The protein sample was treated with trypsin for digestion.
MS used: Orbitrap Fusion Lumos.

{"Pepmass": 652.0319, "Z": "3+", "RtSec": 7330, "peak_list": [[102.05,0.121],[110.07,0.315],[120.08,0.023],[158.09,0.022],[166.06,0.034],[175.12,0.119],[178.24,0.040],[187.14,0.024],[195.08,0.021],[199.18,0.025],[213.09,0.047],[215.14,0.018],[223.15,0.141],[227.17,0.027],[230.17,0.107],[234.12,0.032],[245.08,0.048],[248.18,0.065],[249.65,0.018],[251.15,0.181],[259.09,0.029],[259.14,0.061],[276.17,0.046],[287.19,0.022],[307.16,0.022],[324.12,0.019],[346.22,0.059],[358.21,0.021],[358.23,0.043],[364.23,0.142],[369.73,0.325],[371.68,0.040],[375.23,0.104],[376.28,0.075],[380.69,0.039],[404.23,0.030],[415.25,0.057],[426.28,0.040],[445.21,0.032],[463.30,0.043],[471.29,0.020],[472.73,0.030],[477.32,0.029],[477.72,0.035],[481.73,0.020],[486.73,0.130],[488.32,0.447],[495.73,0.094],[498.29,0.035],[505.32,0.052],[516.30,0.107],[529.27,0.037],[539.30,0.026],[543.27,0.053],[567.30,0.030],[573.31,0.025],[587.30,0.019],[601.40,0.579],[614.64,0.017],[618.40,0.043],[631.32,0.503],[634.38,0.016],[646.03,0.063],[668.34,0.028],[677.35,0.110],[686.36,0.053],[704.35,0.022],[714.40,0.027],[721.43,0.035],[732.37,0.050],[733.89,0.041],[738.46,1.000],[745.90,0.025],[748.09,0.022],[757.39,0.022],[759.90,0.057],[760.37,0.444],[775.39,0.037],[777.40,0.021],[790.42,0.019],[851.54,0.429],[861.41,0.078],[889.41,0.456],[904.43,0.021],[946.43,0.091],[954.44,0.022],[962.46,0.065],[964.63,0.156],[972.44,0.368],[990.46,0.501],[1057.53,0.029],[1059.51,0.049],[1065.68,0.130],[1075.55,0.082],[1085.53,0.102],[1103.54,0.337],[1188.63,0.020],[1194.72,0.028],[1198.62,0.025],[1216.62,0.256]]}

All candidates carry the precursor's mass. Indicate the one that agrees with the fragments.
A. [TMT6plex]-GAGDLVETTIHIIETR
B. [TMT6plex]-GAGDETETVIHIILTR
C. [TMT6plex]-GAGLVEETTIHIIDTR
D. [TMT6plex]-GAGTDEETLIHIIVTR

The answer is D.

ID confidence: 0.99
Peak annotations: 102.05: imm(E) | 110.07: imm(H) | 158.09: y1-17 | 175.12: y1 | 187.14: internal TL-28 | 199.18: internal LI-28 | 215.14: internal TL | 223.15: internal IH-28 | 227.17: internal LI | 230.17: whole tag | 245.08: internal DE | 251.15: internal IH | 259.09: internal EE | 259.14: y2-17 | 276.17: y2 | 287.19: b1 | 358.21: y3-17 | 358.23: b2 | 364.23: internal LIH | 369.73: y6^2+ | 375.23: y3 | 415.25: b3 | 426.28: y7^2+ | 463.30: internal HIIV | 471.29: y4-17 | 477.32: internal LIHI | 488.32: y4 | 498.29: b4-18 | 516.30: b4 | 601.40: y5 | 631.32: b5 | 646.03: p-18^3+ | 668.34: b11-18^2+ | 677.35: b11^2+ | 721.43: y6-17 | 732.37: a6 | 733.89: b12^2+ | 738.46: y6 | 760.37: b6 | 790.42: b13^2+ | 851.54: y7 | 861.41: a7 | 889.41: b7 | 962.46: a8 | 964.63: y8 | 972.44: b8-18 | 990.46: b8 | 1065.68: y9 | 1075.55: a9 | 1085.53: b9-18 | 1103.54: b9 | 1188.63: a10 | 1194.72: y10 | 1198.62: b10-18 | 1216.62: b10